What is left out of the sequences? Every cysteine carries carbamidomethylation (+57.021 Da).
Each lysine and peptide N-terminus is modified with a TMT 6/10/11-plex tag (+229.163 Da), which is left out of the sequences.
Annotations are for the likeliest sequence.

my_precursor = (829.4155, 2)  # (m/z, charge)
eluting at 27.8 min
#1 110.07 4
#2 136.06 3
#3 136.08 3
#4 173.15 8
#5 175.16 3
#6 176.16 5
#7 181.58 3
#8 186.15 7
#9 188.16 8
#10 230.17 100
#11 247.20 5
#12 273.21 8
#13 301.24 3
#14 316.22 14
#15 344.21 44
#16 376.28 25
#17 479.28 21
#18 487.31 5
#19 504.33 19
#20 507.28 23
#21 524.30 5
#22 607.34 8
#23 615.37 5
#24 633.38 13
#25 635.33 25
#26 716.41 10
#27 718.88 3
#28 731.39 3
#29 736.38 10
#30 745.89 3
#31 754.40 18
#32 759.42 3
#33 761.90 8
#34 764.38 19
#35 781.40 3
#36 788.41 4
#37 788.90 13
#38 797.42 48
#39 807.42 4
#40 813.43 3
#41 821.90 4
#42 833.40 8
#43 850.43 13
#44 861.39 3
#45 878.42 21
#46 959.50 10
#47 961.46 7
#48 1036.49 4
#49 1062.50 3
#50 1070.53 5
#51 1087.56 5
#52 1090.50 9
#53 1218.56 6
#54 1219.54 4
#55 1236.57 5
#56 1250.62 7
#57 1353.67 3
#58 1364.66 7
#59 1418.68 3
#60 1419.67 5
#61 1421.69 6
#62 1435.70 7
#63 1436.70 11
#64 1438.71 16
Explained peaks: imm Y 136.08; tag ion 230.17; a1 316.22; b1 344.21; y1 376.28; a2 479.28; y2-NH3 487.31; y2 504.33; b2 507.28; a3 607.34; y3-H2O 615.37; y3 633.38; b3 635.33; y4-CH4SO 716.41; a4 736.38; b4 764.38; precursor-CH4SO²⁺ 797.42; a5 850.43; b5-NH3 861.39; b5 878.42; y6-CH4SO 959.50; b6-CH4SO 961.46; y7-CH4SO 1087.56; b7-CH4SO 1090.50; b8-CH4SO 1218.56; y8-CH4SO 1250.62
Putative peptide: NYQENM[Oxidation]EQK
Confidence in the match: 0.99
Mods: oxidation on M6 | Formula: C64[13C]8H114N16[15N]2O24S | Calculated mass: 1656.8183 Da | Precursor error: -1.1 ppm | Cleavages seen: 8 of 8 | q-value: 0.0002 | Protein's organism: Plasmodium falciparum

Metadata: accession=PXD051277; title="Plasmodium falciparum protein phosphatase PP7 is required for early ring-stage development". Sampled organism(s): Plasmodium falciparum 3D7. Experimental condition: strain: 3D7 DiCre PP7-HA:loxP; material: schizonts (saponin-lysed parasite pellet); medium: RPMI 1640 with Albumax II in human erythrocytes; extract: SMOAC phosphopeptide enrichment, basic reversed-phase fractionation; tmt channels: vehicle (DMSO) vs rapamycin-induced PP7 disruption, 5 each; fraction: fraction 4. The sample was digested using trypsin. Spectra were recorded on Orbitrap Eclipse using HCD fragmentation.